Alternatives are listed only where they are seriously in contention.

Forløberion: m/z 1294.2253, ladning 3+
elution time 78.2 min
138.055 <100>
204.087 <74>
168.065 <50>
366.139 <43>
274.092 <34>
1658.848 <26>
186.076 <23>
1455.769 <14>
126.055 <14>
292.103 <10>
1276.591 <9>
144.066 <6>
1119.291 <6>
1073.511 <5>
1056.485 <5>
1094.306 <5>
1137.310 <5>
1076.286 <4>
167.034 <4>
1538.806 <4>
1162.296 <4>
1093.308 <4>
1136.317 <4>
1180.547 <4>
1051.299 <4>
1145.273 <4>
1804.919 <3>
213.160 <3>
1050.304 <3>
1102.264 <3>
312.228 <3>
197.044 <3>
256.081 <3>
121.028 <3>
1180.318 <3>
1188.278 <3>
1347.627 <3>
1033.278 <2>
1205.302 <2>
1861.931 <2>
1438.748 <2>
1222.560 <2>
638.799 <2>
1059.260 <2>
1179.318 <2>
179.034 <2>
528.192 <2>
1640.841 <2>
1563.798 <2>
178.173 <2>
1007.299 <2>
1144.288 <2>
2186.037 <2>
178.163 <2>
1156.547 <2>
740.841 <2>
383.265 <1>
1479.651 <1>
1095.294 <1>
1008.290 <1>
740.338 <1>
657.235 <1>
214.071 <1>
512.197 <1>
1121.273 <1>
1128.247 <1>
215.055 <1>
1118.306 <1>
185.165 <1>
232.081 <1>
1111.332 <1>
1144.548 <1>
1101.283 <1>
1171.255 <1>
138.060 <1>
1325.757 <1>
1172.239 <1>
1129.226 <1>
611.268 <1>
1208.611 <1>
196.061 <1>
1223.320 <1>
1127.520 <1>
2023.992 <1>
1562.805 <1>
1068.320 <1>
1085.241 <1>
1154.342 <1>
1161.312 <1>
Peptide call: VLVAPPSEEAN[+2424.8671]TTK
Estimated probability: 90%
Modifications: an N-glycan of composition HexNAc5Hex6Fuc1NeuAc1 on N11 | Theoretical neutral mass: 3879.6288 Da | Error: +6.5 ppm | Matched intensity: 73% | Bonds covered: 4 of 13 | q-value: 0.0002 | Protein match: Excitatory amino acid transporter 2 (Slc1a2, P43006) | Neutral mass: 3879.654 Da | Order taken from the database: V1-L2, P5-T12, T13-K14
Explained peaks: ox HexNAc fragment = 138.055 | ox HexNAc = 204.087 | ox HexNAc-2H2O = 168.065 | ox HexHexNAc = 366.139 | ox NeuAc-H2O = 274.092 | Y1 = 1658.848 | ox HexNAc-H2O = 186.076 | Y0 = 1455.769 | ox NeuAc = 292.103 | ox HexNAc fragment = 144.066 | y10 = 1073.511 | y10-NH3 = 1056.485 | Y1+Fuc = 1804.919 | b2 = 213.160 | b3 = 312.228 | Y2 = 1861.931 | ox Hex2HexNAc = 528.192 | Y4 = 2186.037 | b4 = 383.265 | ox HexHexNAcNeuAc = 657.235 | ox HexHexNAcFuc = 512.197 | a2 = 185.165 | y11 = 1144.548 | internal-PPSEEA = 611.268 | b12 = 1208.611 | y11-NH3 = 1127.520 | Y3 = 2023.992

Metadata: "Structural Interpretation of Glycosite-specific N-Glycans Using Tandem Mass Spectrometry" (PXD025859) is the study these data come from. The sample: organism: Mus musculus; material: brain; treatment: untreated; extract: C18 desalting, MAX then HILIC glycopeptide enrichment. Protease: trypsin. Acquisition details: instrument Orbitrap Fusion Lumos, fragmentation HCD.